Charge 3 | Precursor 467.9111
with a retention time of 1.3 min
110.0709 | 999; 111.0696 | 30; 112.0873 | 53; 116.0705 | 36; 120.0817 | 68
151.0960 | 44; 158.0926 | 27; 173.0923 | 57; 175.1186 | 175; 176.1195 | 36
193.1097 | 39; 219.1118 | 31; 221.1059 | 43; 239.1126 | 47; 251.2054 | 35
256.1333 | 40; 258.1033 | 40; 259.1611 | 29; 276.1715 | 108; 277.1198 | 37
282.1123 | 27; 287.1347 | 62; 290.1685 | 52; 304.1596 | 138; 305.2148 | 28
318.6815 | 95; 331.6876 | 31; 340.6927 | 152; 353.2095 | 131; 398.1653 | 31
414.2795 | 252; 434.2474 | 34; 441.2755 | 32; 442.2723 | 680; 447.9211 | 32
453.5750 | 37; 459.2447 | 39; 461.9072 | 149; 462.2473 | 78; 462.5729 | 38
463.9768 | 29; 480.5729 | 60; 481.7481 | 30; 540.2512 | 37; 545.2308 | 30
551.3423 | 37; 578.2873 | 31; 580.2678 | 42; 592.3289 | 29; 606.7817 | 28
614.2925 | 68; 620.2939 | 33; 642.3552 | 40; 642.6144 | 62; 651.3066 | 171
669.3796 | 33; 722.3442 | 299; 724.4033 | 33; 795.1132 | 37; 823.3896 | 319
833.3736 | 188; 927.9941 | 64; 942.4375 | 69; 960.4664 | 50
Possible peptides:
1. [+304.2071]-HHTAAFEER (0.99)
Modifications: a TMTpro tag on the N-terminus | Error: -0.5 ppm | Backbone bonds with an ion: 7 of 8 | From protein: Plectin (PLEC, Q15149) | Protein positions: 434-442 | Protein's organism: Homo sapiens | Measured neutral mass: 1400.711 Da
Assignments:
immonium H	110.07
immonium R-NH3	112.09
immonium F	120.08
y1-NH3	158.09
internal-TA	173.09
y1	175.12
y1 13C	176.12
internal-AF	219.11
internal-HT	239.11
internal-FE	277.12
y2-NH3	287.13
b2++	290.17
y2	304.16
tag ion	305.21
b3-H2O++	331.69
b3++	340.69
a1	414.28
b1	442.27
precursor-H2O+++	461.91
y4	580.27
y5	651.31
y6	722.34
y7	823.39
y8-H2O	942.44

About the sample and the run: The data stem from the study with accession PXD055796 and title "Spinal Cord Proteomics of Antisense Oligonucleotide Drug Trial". The sample was sourced from Homo sapiens. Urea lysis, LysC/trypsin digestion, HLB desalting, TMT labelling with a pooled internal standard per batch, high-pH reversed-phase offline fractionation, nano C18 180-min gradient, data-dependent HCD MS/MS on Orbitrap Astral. Sample conditions: run type: fraction series; material: spinal cord tissue; extract: high-pH reversed-phase peptide fraction; fraction: 43. Proteins were cut into peptides with trypsin. MS2 spectra: HCD, acquired on Orbitrap Astral.